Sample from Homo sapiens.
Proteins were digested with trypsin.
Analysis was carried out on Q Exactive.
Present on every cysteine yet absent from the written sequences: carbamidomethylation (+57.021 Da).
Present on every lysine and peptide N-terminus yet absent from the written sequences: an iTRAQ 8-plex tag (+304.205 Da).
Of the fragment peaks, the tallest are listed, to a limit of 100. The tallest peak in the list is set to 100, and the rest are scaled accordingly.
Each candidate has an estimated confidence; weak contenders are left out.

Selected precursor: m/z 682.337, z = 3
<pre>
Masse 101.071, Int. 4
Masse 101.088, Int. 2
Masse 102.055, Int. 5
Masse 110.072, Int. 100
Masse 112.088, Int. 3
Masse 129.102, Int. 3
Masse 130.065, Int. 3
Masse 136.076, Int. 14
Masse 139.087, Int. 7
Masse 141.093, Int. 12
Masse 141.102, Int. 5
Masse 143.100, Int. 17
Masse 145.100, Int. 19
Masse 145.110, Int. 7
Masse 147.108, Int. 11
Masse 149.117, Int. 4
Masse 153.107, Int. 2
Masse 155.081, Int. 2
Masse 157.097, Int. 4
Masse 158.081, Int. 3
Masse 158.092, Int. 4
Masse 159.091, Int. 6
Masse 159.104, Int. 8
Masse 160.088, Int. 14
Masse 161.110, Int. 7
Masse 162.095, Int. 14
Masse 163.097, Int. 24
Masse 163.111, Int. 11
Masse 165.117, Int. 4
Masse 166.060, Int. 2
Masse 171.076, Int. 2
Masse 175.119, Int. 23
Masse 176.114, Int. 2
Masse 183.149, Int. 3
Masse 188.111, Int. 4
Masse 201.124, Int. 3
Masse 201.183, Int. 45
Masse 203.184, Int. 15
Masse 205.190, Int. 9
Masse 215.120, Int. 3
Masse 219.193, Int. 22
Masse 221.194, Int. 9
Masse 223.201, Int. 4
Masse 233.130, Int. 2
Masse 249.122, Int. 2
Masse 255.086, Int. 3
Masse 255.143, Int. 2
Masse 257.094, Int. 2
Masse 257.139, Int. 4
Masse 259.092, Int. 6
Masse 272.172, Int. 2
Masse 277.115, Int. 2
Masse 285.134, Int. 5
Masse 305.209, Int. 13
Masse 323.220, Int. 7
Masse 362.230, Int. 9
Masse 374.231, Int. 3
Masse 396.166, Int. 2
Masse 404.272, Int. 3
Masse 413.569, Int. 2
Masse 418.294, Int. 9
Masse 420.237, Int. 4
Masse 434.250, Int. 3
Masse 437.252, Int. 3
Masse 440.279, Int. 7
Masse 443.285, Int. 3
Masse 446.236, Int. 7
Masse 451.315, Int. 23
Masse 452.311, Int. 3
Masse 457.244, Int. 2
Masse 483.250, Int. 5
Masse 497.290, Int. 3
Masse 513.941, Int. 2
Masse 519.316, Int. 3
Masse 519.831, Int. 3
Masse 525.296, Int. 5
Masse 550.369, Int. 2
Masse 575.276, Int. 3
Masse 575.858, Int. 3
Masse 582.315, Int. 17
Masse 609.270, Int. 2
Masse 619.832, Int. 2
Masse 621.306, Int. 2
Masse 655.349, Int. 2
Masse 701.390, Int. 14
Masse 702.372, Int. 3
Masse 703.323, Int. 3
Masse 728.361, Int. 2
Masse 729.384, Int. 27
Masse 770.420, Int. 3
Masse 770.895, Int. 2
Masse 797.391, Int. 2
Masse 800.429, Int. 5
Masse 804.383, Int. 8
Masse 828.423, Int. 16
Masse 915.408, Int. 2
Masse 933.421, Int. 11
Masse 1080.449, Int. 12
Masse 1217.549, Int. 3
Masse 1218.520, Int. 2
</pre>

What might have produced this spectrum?
GYGFVHFETQEAAER
ID confidence: 99%

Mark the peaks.
| m/z | ion |
|---|---|
| 175.119 | y1 +R |
| 446.236 | y4 +AAE |
| 575.276 | y5 +E |
| 804.383 | y7 +TQ |
| 933.421 | y8 +E |
| 1217.549 | y10 +HF |
| 609.270 | y10++ |
| 362.230 | b1 +G |
| 525.296 | b2 +Y |
| 582.315 | b3 +G |
| 729.384 | b4 +F |
| 621.306 | b8++ |
| 158.092 | y1-NH3 |
| 915.408 | y8-H2O |
| 701.390 | a4 |
| 101.071 | immonium Q |
| 102.055 | immonium E |
| 110.072 | immonium H |
| 112.088 | immonium R-NH3 |
| 136.076 | immonium Y |
| 305.209 | intact tag |

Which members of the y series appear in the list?
y1, y4, y5, y7, y8 and y10.

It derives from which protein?
Polyadenylate-binding protein 1 (PABPC1, P11940), residues 139 to 153.